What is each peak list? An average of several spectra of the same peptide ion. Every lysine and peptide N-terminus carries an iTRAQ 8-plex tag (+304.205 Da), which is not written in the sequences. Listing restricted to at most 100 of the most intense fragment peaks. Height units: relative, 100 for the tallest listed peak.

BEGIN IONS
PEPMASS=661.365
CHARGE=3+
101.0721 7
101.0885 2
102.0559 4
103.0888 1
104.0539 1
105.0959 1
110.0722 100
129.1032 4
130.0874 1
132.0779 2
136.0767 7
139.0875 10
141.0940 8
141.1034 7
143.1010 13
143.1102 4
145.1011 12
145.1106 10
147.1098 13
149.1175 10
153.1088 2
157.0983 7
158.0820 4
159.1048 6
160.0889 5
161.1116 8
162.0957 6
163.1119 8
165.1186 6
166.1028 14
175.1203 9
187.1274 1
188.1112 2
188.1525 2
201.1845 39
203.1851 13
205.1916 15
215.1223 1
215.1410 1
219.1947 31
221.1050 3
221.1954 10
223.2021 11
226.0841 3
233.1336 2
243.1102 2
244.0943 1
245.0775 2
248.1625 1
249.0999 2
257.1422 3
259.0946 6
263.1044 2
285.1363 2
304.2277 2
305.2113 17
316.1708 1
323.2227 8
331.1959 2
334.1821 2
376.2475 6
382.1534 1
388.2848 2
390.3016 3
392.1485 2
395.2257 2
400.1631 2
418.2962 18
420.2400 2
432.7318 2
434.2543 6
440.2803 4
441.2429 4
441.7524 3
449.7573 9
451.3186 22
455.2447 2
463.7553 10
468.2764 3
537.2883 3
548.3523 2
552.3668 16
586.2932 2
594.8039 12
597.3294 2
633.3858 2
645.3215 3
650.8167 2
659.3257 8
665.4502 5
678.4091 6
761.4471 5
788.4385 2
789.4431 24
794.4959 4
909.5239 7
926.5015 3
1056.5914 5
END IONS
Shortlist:
- LENQHFDEITK 99%
Modified residues: only the fixed ones
Calculated monoisotopic mass: 1981.0730 Da
Explained intensity: 42%
Cleavages seen: 9 of 10
Interpreted peaks: 451.3186 is y1; 552.3668 is y2; 665.4502 is y3; 794.4959 is y4; 909.5239 is y5; 1056.5914 is y6; 597.3294 is y7++; 441.2429 is y8+++; 418.2962 is b1; 789.4431 is b4; 926.5015 is b5; 463.7553 is b5++; 537.2883 is b6++; 594.8039 is b7++; 659.3257 is b8++; 455.2447 is b5-NH3++; 586.2932 is b7-NH3++; 650.8167 is b8-NH3++; 390.3016 is a1; 633.3858 is a3; 761.4471 is a4; 392.1485 is FDE internal; 400.1631 is HFD internal; 101.0721 is imm Q; 102.0559 is imm E; 110.0722 is imm H; 305.2113 is intact tag

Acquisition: This sample is of Escherichia coli origin. Tandem mass spectra were obtained by HCD.